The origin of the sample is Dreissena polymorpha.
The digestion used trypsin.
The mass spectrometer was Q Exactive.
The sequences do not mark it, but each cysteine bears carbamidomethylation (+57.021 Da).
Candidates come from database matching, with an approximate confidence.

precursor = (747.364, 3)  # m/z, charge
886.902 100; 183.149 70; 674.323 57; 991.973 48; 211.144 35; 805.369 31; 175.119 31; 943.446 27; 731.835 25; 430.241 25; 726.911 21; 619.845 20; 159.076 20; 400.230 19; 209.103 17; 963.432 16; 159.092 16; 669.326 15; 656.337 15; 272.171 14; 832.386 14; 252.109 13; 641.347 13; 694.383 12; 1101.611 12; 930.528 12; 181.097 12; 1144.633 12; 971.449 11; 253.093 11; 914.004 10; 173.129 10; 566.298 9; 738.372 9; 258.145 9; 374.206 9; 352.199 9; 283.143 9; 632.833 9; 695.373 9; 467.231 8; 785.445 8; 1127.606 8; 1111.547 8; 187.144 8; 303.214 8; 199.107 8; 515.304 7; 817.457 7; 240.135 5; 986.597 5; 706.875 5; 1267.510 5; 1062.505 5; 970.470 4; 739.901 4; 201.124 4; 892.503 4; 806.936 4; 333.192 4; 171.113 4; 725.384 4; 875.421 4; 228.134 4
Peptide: TGVPIYFDSNGNYRPEGPTR
Confidence: high, 99%
Share of listed intensity explained: 55%; Taxon: Dreissena polymorpha; Measured neutral mass: 2239.070 Da; Residues the ladder does not order: T1-G2, S9-R14, P15-E16, G17-T19
Matched peaks: 159.076 [b2], 171.113 [internal PT-CO], 175.119 [y1], 181.097 [internal PT-H2O], 183.149 [internal PI-CO], 199.107 [internal PT], 211.144 [internal PI], 240.135 [b3-H2O], 258.145 [b3], 374.206 [internal PIY], 430.241 [y4], 656.337 [y6], 674.323 [y12++], 731.835 [y13++], 805.369 [y14++], 875.421 [b8-H2O], 886.902 [y15++], 943.446 [y16++], 991.973 [y17++]